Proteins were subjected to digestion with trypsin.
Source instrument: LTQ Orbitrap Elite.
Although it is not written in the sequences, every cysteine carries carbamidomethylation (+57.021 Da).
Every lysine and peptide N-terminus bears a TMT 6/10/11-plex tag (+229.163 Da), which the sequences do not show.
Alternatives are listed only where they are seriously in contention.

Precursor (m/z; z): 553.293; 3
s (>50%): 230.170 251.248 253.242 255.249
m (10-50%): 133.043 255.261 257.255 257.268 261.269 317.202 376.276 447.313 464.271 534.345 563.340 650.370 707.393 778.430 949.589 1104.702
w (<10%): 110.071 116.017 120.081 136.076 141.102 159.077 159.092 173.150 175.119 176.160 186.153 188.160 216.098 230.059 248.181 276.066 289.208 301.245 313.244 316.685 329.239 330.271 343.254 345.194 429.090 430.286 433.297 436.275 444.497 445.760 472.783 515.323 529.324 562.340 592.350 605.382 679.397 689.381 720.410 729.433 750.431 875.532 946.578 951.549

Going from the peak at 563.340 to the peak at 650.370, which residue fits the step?
Subtraction gives 87.030, which matches the residue mass of serine (S) (87.032).

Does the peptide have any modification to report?
No, there is none to report.

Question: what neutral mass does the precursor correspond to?
The neutral mass is 1656.857 Da, from (m/z − 1.00728) × 3.

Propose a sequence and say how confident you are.
SFVSGACDASAK [99%]

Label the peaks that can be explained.
376.276: y(1) +K
447.313: y(2) +A
534.345: y(3) +S
605.382: y(4) +A
720.410: y(5) +D
317.202: b(1) +S
464.271: b(2) +F
563.340: b(3) +V
650.370: b(4) +S
707.393: b(5) +G
778.430: b(6) +A
430.286: y(2)-17
689.381: b(5)-18
289.208: a(1)
436.275: a(2)
679.397: a(5)
750.431: a(6)
216.098: internal SGA
120.081: imm(F)
133.043: imm(C(cam))
230.170: cleaved tag

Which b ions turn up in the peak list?
b1, b2, b3, b4, b5 and b6.

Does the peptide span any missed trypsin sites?
Missed sites: 0.

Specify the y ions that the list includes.
y1, y2, y3, y4 and y5.

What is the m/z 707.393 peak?
m/z 707.393, ion b(5), the first 5 residues (SFVSG), charge 1+.